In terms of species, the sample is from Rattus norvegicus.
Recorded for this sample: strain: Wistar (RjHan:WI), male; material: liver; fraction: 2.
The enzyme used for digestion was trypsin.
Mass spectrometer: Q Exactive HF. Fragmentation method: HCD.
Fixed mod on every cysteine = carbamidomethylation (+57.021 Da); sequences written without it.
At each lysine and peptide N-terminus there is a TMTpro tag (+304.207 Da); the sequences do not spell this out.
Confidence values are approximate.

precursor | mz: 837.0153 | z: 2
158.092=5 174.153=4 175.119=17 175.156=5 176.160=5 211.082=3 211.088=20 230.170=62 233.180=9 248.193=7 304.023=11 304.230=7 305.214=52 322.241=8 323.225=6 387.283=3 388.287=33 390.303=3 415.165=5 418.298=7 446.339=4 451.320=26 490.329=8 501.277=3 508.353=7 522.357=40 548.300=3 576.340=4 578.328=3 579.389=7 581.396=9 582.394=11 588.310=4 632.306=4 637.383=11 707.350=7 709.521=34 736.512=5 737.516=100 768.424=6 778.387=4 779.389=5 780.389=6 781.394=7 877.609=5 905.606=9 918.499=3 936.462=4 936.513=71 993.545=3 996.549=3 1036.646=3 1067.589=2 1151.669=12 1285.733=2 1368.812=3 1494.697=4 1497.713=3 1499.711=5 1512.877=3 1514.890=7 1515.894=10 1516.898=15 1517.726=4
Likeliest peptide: KPAMDAK 98%
Mods: only the fixed ones
Calculated mass: 1672.0163 Da
Error: -0.2 ppm
Matched intensity: 50%
Observed mass: 1672.016 Da
Ion assignments: tag ion (305.214), int PAMD (415.165), y1 (451.320), y2 (522.357), b5++ (576.340), y3 (637.383), a1 (709.521), b1 (737.516), y4 (768.424), a3 (877.609), b3 (905.606), y6-H2O (918.499), y6 (936.513), b4 (1036.646), b5 (1151.669)